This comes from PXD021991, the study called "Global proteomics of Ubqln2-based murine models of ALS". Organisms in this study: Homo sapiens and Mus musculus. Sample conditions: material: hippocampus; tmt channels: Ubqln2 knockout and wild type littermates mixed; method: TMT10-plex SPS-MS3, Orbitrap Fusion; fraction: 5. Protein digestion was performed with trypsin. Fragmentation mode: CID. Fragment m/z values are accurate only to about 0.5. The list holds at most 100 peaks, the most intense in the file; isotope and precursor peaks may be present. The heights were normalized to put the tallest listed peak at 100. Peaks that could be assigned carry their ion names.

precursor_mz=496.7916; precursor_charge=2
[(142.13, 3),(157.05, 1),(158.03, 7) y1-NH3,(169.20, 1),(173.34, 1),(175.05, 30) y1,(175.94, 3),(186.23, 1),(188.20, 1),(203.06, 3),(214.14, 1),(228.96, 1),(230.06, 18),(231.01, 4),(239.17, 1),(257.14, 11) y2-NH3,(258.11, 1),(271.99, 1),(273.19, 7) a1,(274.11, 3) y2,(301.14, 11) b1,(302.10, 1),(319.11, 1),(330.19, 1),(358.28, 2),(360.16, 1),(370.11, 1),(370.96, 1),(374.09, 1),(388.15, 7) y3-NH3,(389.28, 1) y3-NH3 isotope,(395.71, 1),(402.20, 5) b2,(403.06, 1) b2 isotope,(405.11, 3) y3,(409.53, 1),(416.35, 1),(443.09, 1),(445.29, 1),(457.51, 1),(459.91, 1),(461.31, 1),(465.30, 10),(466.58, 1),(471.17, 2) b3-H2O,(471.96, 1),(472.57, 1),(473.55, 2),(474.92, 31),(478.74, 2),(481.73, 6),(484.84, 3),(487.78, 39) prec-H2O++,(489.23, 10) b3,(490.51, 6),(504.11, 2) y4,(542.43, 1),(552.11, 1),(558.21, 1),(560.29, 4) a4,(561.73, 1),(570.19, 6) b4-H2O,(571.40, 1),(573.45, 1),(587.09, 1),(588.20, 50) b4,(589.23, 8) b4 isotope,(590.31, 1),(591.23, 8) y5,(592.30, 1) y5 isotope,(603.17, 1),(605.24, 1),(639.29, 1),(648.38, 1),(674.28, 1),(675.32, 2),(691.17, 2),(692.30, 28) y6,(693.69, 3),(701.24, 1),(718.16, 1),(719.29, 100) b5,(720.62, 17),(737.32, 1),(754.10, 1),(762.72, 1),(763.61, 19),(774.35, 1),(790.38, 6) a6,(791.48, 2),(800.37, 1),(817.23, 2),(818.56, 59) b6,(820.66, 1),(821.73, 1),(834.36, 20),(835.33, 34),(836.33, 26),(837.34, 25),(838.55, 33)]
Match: (tmt)-ATSVMVR (99%)
Share of listed intensity explained: 56%; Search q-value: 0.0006; Protein: Haloacid dehalogenase-like hydrolase domain-containing protein 2 (Hdhd2, Q3UGR5); Order not fixed by the main ion series: none